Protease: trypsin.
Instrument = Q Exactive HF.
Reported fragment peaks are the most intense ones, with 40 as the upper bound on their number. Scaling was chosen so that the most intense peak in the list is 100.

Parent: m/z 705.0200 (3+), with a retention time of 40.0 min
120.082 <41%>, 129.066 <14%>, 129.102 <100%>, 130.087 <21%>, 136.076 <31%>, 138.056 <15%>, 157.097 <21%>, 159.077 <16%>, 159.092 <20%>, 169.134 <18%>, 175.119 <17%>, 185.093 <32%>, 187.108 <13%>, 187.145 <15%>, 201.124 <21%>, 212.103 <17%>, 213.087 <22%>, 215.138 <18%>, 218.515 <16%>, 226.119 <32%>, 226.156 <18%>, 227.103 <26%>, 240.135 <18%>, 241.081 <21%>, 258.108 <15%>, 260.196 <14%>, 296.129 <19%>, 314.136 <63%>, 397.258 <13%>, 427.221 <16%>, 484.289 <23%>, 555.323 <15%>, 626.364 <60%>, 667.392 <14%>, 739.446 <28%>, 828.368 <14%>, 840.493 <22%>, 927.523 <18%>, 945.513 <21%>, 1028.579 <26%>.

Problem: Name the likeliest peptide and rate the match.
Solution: SPELSGQEEQTSTIAASHLK
Probability: 99%

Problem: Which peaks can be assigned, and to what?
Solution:
  260.20 y2
  397.26 y3
  484.29 y4
  555.32 y5
  626.36 y6
  739.45 y7
  840.49 y8
  927.52 y9
  1028.58 y10
  185.09 b2
  314.14 b3
  427.22 b4
  828.37 b8
  129.10 y1-H2O
  130.09 y1-NH3
  296.13 b3-H2O
  157.10 a2
  159.08 int(AS)
  187.15 int(TI-CO)
  201.12 int(LS)
  215.14 int(TI)
  227.10 int(PE)
  258.11 int(QE)

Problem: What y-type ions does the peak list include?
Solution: y2, y3, y4, y5, y6, y7, y8, y9 and y10.

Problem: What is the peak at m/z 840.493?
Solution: The identity of the m/z 840.493 peak is y8: the last 8 residues (TIAASHLK), charge 1+.

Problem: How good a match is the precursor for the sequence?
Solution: Against the calculated m/z of 705.0184, the error is +2.2 ppm.

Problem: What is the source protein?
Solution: Peptidase M20 dimerisation domain-containing protein (CNMCM8927_007416, A0AAN6BNP2, Aspergillus lentulus), residues 33 to 52.